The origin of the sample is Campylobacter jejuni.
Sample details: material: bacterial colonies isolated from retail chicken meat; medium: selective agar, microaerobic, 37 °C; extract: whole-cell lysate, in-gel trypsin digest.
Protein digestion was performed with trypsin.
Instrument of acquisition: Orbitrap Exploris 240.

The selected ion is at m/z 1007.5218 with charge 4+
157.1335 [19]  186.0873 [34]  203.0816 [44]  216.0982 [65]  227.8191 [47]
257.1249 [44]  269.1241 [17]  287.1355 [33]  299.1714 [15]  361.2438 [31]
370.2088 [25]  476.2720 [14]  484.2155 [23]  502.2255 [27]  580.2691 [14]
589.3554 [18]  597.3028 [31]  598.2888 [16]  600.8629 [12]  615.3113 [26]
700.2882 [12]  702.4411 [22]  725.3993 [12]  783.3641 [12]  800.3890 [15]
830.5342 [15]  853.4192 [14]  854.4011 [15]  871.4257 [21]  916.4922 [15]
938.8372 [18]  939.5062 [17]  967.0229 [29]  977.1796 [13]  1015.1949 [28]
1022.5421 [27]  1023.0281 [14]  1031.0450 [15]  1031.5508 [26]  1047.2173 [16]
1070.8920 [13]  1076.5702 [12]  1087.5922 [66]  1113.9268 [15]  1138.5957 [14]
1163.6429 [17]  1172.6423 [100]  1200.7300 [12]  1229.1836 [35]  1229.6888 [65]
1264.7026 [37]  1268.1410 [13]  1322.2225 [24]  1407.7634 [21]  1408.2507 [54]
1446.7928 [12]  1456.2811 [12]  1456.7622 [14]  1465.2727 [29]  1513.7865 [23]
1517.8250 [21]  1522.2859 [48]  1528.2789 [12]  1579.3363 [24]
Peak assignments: 186.0873 = internal AN, 216.0982 = b2, 257.1249 = internal GQA, 269.1241 = b3-H2O, 287.1355 = b3, 299.1714 = internal LGQ, 361.2438 = y3, 370.2088 = internal LGQA, 476.2720 = y4, 484.2155 = b5-H2O, 502.2255 = b5, 589.3554 = y5, 597.3028 = b6-H2O, 598.2888 = b6-NH3, 600.8629 = y10++, 615.3113 = b6, 702.4411 = y6, 725.3993 = y19+++, 783.3641 = b8-NH3, 800.3890 = b8, 830.5342 = y7, 853.4192 = b9-H2O, 854.4011 = b9-NH3, 871.4257 = b9, 916.4922 = y16++, 938.8372 = y26+++, 967.0229 = y17++, 977.1796 = y27+++, 1015.1949 = y28+++, 1022.5421 = y18-NH3++, 1031.0450 = y18++, 1031.5508 = y18++ isotope, 1076.5702 = y30+++, 1087.5922 = y19++, 1163.6429 = y21-H2O++, 1172.6423 = y21++, 1200.7300 = y10, 1229.1836 = y22++, 1229.6888 = y22++ isotope, 1264.7026 = y23++, 1322.2225 = y24++, 1407.7634 = y26++, 1446.7928 = y12, 1456.2811 = y27-H2O++, 1456.7622 = y27-NH3++, 1465.2727 = y27++, 1513.7865 = y28-NH3++, 1517.8250 = y13, 1522.2859 = y28++
Proposed peptides:
- SQANTLGQAINN[Deamidated]GNDALGILQTADKAMDEQLKILDTIK - 80%
- SQANTLGQAINNGN[Deamidated]DALGILQTADKAMDEQLKILDTIK - 10%
- SQANTLGQAIN[Deamidated]NGNDALGILQTADKAMDEQLKILDTIK - 5%
The peaks do not settle the modification site.